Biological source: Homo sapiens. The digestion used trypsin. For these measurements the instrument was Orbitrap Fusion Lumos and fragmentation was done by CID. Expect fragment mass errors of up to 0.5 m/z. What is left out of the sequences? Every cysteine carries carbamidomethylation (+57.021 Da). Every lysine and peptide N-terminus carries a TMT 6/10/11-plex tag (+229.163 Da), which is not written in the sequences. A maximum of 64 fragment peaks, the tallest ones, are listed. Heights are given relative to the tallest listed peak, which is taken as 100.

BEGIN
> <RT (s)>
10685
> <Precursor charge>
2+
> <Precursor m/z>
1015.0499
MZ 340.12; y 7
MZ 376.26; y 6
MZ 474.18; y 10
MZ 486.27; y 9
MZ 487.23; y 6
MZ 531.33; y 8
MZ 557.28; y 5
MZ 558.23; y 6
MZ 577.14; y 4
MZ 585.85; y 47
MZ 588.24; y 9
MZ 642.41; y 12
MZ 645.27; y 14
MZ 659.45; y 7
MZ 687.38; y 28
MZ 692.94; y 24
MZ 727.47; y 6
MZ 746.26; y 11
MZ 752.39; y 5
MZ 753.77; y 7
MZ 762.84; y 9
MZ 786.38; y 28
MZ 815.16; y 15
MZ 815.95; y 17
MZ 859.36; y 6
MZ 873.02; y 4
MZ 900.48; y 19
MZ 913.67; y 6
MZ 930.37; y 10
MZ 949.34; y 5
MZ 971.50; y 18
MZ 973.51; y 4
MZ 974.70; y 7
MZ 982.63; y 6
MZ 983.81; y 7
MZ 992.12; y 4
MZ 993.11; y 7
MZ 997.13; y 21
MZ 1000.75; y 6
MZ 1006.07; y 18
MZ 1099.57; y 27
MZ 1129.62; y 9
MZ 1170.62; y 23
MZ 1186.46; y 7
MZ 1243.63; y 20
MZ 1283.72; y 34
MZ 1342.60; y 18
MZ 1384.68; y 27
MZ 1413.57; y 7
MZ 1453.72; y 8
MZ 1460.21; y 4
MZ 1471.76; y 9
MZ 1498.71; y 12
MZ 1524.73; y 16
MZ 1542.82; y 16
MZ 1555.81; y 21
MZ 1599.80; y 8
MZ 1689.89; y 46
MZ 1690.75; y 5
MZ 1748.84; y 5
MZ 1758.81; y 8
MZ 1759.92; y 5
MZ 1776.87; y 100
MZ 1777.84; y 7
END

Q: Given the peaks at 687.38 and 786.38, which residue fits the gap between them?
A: Observed 99.00, residue mass 99.07, matched to valine (V).

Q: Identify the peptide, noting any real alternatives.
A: SLTGVVNAQALTSAFSPH
Conf.: confident, 99%
Other possibilities: none

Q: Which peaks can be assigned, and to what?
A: b16 = 1776.87, b15 = 1689.89, b11 = 1283.72, b5 = 687.38, b6 = 786.38, b9 = 1099.57, b12 = 1384.68, b10 = 1170.62, y12 = 1243.63, b7 = 900.48, b8 = 971.50, precursor-H2O²⁺ = 1006.07, y13 = 1342.60, b14 = 1542.82, b14-H2O = 1524.73, y6 = 645.27, y15 = 1498.71, y7 = 746.26, y9 = 930.37, y11 = 1129.62, b13 = 1471.76, b4 = 588.24, b16-H2O = 1758.81, b13-H2O = 1453.72, y16 = 1599.80, b3 = 531.33, y3 = 340.12, a5 = 659.45, b16 M+1 = 1777.84, y8 = 859.36, y5 = 558.23, a16 = 1748.84, b15 M+1 = 1690.75

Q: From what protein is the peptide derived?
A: D-3-phosphoglycerate dehydrogenase (PHGDH, O43175), residues 311 to 328.

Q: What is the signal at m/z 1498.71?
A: Peak at m/z 1498.71, assigned y15: the last 15 residues (GVVNAQALTSAFSPH), charge 1+.

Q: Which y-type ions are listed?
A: y3, y5, y6, y7, y8, y9, y11, y12, y13, y15 and y16.